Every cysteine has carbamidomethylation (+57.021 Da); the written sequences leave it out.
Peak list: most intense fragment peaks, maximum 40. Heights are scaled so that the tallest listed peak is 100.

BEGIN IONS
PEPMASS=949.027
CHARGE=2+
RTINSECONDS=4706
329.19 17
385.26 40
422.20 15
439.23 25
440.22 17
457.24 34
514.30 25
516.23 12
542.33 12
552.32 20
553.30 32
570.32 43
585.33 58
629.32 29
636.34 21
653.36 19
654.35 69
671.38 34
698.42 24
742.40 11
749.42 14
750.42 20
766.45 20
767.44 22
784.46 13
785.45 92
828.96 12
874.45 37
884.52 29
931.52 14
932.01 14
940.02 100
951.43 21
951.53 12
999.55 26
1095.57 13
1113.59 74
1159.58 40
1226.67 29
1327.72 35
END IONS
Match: QLSQLTLNDVSLAELPR
Assignment confidence: very strong
Modifications: none | Formula: C82H141N23O28 | Calculated monoisotopic mass: 1896.0316 Da | Intensity explained: 75% | Bond coverage: 12 of 16 | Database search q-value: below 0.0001 | Precursor neutral mass: 1896.039 Da | Order taken from the database: Q1-S3, L15-R17
Annotated peaks: b3 at 329.19 | y3 at 385.26 | b4-H2O at 439.23 | b4-NH3 at 440.22 | b4 at 457.24 | y4 at 514.30 | a5 at 542.33 | b5-H2O at 552.32 | b5-NH3 at 553.30 | b5 at 570.32 | y5 at 585.33 | b6-H2O at 653.36 | b6-NH3 at 654.35 | b6 at 671.38 | y6 at 698.42 | b7-H2O at 766.45 | b7 at 784.46 | y7 at 785.45 | y8 at 884.52 | p-H2O^2 at 940.02 | y9 at 999.55 | b10-NH3 at 1095.57 | y10 at 1113.59 | y11 at 1226.67 | y12 at 1327.72

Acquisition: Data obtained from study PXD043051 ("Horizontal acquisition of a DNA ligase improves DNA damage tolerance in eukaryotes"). Organism of origin: Adineta vaga. Protease: trypsin. The mass spectrometer was timsTOF Pro.